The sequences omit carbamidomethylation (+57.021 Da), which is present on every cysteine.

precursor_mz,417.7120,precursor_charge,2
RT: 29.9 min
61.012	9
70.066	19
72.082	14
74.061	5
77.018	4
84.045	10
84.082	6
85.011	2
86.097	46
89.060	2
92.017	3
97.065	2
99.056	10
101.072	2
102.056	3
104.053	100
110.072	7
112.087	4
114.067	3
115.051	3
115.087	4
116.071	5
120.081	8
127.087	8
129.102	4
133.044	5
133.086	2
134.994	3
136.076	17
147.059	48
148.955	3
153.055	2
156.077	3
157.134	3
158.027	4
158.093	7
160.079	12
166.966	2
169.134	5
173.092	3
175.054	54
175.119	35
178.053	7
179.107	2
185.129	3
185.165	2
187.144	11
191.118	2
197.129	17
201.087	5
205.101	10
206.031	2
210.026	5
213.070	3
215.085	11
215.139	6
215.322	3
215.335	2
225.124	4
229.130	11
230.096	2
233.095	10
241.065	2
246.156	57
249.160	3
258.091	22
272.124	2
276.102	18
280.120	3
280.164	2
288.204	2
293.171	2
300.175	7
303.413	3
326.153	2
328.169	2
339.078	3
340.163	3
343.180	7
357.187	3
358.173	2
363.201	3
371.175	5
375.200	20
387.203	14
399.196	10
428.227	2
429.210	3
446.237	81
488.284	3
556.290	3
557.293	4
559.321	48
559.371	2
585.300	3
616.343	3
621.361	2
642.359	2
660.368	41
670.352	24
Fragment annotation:
- imm. E-H2O, 84.045
- imm. L/I, 86.097
- imm. E, 102.056
- imm. M, 104.053
- imm. R-NH3, 112.087
- internal LA-CO, 157.134
- y1-NH3, 158.093
- internal AE-CO, 173.092
- y1, 175.119
- internal LA, 185.129
- internal AE, 201.087
- y2-NH3, 229.130
- y2, 246.156
- b3-H2O, 258.091
- internal AEA, 272.124
- b3, 276.102
- y5^2+, 280.164
- y3-H2O, 357.187
- y3-NH3, 358.173
- b4-H2O, 371.175
- y3, 375.200
- y4-H2O, 428.227
- y4-NH3, 429.210
- y4, 446.237
- y5, 559.321
Peptide call: GSMLAEAR 55%; alternatively GSMLEAAR 20%; alternatively something else 25%
Observed mass: 833.409 Da

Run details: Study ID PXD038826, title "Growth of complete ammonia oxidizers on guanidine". Organism(s): Candidatus Nitrospira inopinata. Proteolysis: trypsin. Spectra were acquired by HCD fragmentation; the instrument was Q Exactive HF.